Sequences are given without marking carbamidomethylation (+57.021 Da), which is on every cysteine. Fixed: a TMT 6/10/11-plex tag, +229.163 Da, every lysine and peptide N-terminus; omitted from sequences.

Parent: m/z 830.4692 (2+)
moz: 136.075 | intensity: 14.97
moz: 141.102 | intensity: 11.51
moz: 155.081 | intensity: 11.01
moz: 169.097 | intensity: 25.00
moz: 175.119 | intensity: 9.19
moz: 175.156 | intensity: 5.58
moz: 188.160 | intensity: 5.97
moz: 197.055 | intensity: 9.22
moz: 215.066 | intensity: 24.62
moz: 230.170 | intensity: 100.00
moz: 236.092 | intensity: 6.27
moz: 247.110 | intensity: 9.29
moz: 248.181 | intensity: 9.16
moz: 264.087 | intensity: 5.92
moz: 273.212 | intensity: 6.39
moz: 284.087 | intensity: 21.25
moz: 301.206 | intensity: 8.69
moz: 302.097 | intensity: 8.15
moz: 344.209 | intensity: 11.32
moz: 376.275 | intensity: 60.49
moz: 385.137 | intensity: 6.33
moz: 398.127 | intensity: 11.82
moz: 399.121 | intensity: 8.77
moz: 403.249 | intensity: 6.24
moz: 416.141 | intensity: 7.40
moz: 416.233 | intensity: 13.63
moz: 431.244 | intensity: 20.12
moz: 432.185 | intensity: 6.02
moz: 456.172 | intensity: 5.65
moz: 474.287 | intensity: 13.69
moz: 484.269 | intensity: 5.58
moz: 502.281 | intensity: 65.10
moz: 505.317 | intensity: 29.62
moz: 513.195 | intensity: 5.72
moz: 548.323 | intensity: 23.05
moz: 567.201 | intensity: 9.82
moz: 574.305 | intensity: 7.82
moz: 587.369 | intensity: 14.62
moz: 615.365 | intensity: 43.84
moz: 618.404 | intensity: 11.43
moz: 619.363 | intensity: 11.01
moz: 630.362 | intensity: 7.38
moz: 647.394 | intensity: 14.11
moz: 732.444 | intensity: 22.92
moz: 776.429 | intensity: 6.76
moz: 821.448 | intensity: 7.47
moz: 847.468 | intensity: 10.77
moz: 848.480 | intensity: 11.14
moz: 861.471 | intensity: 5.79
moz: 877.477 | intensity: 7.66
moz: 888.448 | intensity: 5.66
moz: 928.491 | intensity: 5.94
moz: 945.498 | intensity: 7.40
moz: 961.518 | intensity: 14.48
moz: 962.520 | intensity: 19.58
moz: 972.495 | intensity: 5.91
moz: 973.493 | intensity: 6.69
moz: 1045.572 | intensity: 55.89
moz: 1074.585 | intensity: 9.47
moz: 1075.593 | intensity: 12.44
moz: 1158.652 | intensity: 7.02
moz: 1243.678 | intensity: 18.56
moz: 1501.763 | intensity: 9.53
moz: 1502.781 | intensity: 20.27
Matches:
  NSAIPSELNEK	secure, 99%
Formula: C66[13C]8H124N16[15N]2O24 | Share of listed intensity explained: 48% | Bonds covered: 8 of 10 | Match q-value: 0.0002 | From protein: Optineurin (OPTN, Q96CV9) | Residues: 341-351 | Observed mass: 1658.924 Da | Order not shown by the fragments: P5-E7
Peak labels: tag ion = 230.170 | b1 = 344.209 | y1 = 376.275 | a2 = 403.249 | b2 = 431.244 | a3 = 474.287 | b3-H2O = 484.269 | b3 = 502.281 | y2 = 505.317 | a4 = 587.369 | b4 = 615.365 | y3 = 619.363 | y4 = 732.444 | b7 = 928.491 | y7 = 1045.572 | y8 = 1158.652

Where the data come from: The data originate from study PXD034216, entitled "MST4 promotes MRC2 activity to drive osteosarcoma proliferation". The origin of the sample is Homo sapiens. Conditions of this sample: strain: SaOS-2; material: osteosarcoma cells; tmt mix: MST4 overexpression and empty vector control, three replicates each. Protease used: trypsin. Mass spectrometer Orbitrap Fusion, fragmentation HCD.